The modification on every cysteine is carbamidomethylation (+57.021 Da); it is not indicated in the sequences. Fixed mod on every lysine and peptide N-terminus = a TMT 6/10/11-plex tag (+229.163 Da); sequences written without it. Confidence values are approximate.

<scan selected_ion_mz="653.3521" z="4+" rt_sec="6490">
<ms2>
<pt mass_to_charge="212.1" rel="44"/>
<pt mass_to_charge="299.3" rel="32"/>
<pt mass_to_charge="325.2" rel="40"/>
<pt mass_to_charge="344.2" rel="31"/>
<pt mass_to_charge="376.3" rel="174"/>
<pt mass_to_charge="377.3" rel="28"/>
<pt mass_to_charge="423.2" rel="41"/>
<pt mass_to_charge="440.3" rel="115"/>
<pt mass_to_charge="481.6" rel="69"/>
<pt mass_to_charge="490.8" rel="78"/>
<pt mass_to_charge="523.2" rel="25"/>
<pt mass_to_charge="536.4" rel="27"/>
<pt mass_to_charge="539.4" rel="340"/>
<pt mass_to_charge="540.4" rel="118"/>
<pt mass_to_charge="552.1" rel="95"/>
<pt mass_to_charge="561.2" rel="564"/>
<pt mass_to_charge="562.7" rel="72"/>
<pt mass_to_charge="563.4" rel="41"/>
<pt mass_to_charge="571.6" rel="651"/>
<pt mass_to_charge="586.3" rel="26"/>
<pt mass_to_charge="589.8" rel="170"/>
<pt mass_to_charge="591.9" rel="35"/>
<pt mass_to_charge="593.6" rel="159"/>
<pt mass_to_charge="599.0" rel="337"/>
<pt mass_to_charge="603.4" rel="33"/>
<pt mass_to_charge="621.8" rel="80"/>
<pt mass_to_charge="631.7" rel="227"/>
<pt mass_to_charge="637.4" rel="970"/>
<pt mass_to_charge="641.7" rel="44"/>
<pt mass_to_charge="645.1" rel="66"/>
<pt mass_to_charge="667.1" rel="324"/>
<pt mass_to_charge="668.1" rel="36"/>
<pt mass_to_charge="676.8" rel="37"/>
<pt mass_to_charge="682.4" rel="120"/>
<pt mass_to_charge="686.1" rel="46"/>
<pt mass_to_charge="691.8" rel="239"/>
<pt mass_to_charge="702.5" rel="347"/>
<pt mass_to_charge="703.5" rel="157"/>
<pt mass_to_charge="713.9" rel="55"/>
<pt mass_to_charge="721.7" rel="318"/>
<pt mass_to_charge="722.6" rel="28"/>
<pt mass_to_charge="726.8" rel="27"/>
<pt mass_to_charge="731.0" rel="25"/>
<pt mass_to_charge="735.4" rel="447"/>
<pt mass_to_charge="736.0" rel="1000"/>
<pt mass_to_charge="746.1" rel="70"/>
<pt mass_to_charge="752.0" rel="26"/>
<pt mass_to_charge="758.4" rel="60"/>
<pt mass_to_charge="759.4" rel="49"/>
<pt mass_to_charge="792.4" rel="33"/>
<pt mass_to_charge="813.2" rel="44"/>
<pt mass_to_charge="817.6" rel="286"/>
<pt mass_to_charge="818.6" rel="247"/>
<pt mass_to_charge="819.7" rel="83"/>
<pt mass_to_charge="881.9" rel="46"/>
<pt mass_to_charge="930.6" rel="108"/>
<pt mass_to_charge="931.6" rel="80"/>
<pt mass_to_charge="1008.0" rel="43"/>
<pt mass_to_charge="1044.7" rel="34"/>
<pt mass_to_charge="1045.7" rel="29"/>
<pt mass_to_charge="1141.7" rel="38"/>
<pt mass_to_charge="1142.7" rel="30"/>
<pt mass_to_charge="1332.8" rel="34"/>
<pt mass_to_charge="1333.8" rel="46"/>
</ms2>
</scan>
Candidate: NPRPVTYQFHPNLDYYK
Chance of being right: 99%
Modifications: only the fixed ones; Bond coverage: 11 of 16; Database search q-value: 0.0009; Source protein: TBC1 domain family member 5 (TBC1D5, Q92609); Residues: 417-433; Precursor neutral mass: 2609.379 Da; Residues whose order the peaks leave open: P2-R3, P4-Q8
Assigned peaks: 299.3 -> b3++ | 344.2 -> b1 | 376.3 -> y1 | 377.3 -> y1 isotope | 539.4 -> y2 | 540.4 -> y2 isotope | 561.2 -> b12+++ | 571.6 -> y7++ | 593.6 -> b8++ | 599.0 -> b13+++ | 637.4 -> b14+++ | 667.1 -> b9++ | 691.8 -> b15+++ | 702.5 -> y3 | 703.5 -> y3 isotope | 735.4 -> b10++ | 817.6 -> y4 | 930.6 -> y5 | 931.6 -> y5 isotope | 1044.7 -> y6 | 1141.7 -> y7 | 1142.7 -> y7 isotope | 1332.8 -> b9

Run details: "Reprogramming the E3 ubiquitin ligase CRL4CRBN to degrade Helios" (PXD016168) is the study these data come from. Origin (species): Homo sapiens. Conditions of this sample: run type: fraction series; strain: Jurkat; material: cells; health: T-cell acute lymphoblastic leukemia cell line; time: 4 hours; tmt channels: vehicle (DMSO) x3, ALV1 1 µM, ALV2 1 µM; fraction: 20. Proteins were cut into peptides with trypsin. MS2 spectra: CID, acquired on Orbitrap Fusion Lumos. Low-resolution MS/MS; allow 0.5 m/z on fragment masses.